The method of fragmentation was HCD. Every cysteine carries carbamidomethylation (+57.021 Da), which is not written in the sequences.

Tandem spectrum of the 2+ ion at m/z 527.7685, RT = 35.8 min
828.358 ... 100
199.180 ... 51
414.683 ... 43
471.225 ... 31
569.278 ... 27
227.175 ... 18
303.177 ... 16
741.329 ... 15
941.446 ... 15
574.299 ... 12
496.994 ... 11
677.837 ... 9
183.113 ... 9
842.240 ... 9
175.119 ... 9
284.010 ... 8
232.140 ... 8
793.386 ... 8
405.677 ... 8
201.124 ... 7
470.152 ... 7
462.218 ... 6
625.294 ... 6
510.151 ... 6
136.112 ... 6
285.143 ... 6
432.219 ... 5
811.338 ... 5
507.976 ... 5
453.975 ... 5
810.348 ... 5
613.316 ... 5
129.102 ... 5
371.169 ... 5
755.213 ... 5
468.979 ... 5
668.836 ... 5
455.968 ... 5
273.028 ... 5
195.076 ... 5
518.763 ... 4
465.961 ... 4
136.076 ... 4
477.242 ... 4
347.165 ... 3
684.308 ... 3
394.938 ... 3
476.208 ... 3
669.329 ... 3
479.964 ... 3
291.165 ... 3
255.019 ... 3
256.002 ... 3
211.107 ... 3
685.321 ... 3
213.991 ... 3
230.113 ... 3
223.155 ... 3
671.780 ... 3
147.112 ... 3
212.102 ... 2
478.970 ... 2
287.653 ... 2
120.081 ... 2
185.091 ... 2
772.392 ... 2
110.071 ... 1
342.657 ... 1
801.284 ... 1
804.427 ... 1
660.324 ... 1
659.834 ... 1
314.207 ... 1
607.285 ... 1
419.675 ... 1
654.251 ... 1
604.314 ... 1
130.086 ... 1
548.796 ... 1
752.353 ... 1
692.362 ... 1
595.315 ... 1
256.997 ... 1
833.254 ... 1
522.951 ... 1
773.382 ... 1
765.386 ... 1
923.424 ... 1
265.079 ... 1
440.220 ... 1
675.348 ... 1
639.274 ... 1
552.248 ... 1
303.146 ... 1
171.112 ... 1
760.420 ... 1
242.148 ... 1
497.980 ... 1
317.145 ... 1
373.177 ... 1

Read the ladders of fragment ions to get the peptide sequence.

The precursor's neutral mass is 1053.522 Da, given m/z 527.7685 and charge 2+.

Take water plus a proton (19.018) as the start and read the y series from the C-terminus:
y1 175.119: +156.101 = R
y2 303.177: +128.058 = Q
y3 432.219: +129.042 = E
y4 569.278: +137.059 = H
y5 684.308: +115.030 = D
y6 741.329: +57.021 = G
y7 828.358: +87.029 = S
y8 941.446: +113.088 = L/I
Last y -> MH+ (whole peptide): 113.08 = L/I

We read the b series from the N-terminus, starting from a proton (1.007):
b2 227.175: +226.168 = a gap consistent with L/I + L/I
b3 314.207: +87.032 = S
b 752.353: +438.146 = an unread stretch
Step from the last b ion to MH+ less water: 284.17 = a gap that may be Q + R (this step gives no order)

We match the spectrum to ILSGDHEQR, calculated mass 1053.520 Da. The ladders do not distinguish L from I.

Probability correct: 99%
Ion assignments: 110.071 immonium H; 175.119 y1; 183.113 internal LS-H2O; 199.180 a2; 201.124 internal LS; 227.175 b2; 285.143 y4 2+; 303.177 y2; 314.207 b3; 342.657 y5 2+; 371.169 y6 2+; 405.677 y7-H2O 2+; 414.683 y7 2+; 432.219 y3; 462.218 y8-H2O 2+; 471.225 y8 2+; 518.763 precursor-H2O 2+; 552.248 y4-NH3; 569.278 y4; 684.308 y5; 741.329 y6; 752.353 b7; 810.348 y7-H2O; 811.338 y7-NH3; 828.358 y7; 923.424 y8-H2O; 941.446 y8